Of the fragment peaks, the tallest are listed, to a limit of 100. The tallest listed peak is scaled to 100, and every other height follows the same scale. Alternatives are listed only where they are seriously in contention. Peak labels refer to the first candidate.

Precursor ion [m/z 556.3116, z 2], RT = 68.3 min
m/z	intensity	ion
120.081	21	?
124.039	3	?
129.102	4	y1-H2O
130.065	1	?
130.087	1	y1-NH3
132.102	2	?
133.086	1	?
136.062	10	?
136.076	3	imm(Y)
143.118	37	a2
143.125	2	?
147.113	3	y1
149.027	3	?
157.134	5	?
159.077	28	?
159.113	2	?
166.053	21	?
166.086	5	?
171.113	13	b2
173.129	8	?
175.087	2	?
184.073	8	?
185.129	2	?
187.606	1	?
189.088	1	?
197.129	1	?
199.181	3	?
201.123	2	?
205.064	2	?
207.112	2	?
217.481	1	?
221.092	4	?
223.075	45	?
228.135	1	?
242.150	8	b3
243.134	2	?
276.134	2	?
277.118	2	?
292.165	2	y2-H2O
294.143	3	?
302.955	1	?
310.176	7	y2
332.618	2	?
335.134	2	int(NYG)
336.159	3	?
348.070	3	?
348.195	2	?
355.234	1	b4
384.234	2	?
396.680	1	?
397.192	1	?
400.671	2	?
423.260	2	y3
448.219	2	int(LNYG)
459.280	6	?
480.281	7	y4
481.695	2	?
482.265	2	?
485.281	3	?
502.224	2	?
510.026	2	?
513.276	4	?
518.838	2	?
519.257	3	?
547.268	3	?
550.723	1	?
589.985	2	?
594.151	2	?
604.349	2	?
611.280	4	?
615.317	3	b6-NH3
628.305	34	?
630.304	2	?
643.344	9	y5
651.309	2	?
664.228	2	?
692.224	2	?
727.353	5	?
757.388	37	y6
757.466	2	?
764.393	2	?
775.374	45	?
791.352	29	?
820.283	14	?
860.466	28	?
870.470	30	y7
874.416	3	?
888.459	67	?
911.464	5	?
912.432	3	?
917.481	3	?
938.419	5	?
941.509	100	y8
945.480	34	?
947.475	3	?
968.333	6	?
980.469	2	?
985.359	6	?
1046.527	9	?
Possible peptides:
#1 AVALNYGIYK: 99%
Molecular formula: C53H82N12O14; Calculated mass: 1110.6073 Da; Source protein: Heat shock protein 105 kDa (HSPH1, Q92598); Residues: 176-185; Protein's organism: Homo sapiens; Precursor neutral mass: 1110.609 Da

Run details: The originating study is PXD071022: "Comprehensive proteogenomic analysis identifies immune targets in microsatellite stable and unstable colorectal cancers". Sample from Homo sapiens. The sample: material: primary tumor tissue (colon); clinical group: gastrointestinal stromal tumor; extract: HLA class I peptides (W6/32 immunoprecipitation). Digestion protocol: none (no protease). Spectra were acquired on Orbitrap Ascend.